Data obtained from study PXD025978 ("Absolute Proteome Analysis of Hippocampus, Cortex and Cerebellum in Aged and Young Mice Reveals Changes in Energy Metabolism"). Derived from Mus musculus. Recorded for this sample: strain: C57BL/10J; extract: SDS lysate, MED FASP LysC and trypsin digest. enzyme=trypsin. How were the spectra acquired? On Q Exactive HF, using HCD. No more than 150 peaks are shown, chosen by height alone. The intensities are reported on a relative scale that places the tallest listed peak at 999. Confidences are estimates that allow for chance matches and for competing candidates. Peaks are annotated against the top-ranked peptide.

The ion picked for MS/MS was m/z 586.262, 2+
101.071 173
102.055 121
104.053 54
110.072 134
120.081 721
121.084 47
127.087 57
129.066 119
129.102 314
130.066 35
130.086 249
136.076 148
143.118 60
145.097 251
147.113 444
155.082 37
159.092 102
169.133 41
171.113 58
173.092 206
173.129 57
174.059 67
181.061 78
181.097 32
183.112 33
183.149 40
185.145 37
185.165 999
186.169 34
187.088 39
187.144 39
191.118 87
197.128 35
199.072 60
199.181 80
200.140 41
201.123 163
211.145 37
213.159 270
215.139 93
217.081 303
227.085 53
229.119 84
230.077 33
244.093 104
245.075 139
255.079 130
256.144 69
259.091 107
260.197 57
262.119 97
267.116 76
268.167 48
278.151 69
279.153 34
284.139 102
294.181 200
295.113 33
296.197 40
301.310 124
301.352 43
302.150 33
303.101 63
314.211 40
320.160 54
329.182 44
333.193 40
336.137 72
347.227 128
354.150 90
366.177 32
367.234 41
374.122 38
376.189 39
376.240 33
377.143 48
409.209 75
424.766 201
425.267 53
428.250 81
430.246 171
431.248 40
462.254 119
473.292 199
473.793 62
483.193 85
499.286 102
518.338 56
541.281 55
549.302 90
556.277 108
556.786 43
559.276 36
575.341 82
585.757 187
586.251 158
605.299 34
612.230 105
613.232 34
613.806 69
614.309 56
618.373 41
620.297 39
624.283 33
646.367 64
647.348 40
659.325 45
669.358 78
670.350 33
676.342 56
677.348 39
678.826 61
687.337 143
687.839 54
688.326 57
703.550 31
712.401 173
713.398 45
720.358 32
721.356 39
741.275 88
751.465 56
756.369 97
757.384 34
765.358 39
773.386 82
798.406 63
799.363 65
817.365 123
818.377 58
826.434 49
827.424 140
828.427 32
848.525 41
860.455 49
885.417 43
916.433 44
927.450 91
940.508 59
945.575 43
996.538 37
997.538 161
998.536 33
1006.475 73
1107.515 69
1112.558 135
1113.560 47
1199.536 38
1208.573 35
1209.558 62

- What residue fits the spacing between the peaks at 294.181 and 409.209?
  They sit 115.028 apart, and that matches aspartate (D) (residue mass 115.027).

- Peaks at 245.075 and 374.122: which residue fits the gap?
  With a residue mass of 129.043, glutamate (E) matches the gap of 129.047.

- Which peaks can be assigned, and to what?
  m/z 120.081: Imm-F
m/z 147.113: y1
m/z 129.102: y1-H2O
m/z 217.081: a2
m/z 130.086: y1-NH3
m/z 294.181: y2
m/z 245.075: b2
m/z 102.055: Imm-E
m/z 556.277: y4
m/z 927.450: y7
m/z 669.358: y5
m/z 409.209: y3
m/z 798.406: y6
m/z 121.084: Imm-F M+1
m/z 376.189: internal LFD
m/z 374.122: b3

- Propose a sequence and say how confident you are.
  {"DEEELFDFK": "99%"}
Further peaks fit a co-eluting peptide: VITAFNDGLNHLDSLK, 3+, precursor 586.31. Ions: b2 213.159, y2 260.197, y3 347.227, y4 462.254, y5 575.341, y6 712.401